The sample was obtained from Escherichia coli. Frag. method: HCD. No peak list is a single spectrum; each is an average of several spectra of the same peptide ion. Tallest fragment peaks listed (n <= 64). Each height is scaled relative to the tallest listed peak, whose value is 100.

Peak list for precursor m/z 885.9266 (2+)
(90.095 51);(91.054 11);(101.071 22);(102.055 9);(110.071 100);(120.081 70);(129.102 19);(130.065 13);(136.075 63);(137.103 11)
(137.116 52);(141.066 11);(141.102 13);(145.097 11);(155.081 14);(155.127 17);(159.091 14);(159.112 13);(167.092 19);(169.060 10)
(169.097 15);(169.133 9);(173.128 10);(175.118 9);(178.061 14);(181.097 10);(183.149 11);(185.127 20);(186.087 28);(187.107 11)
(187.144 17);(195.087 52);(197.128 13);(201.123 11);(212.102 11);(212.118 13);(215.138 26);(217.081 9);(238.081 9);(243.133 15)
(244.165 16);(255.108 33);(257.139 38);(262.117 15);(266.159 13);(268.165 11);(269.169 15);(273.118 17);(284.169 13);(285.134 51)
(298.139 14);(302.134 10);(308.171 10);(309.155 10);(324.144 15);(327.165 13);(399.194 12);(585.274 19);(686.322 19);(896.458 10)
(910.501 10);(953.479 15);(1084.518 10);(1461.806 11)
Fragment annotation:
- Imm-E, 102.055
- y1-H2O, 137.116
- y1, 155.127
- Imm-W, 159.091
- b2-NH3, 169.060
- b2, 186.087
- b3-H2O, 255.108
- y2-H2O, 266.159
- b3, 273.118
- y2, 284.169
- y3, 399.194
- y4, 585.274
- y5, 686.322
- y7, 896.458
- y8, 953.479
- y9, 1084.518
Likeliest peptide: ANSVDTVMGPLTWDEK[Label:13C(6)15N(2)]
Confidence: 99%
Molecular formula: C70[13C]6H119N17[15N]2O27S | Calculated mass: 1769.8385 Da | Taxon: Escherichia coli | Stretches of unproven order: A1-N2, V4-V7, P10-L11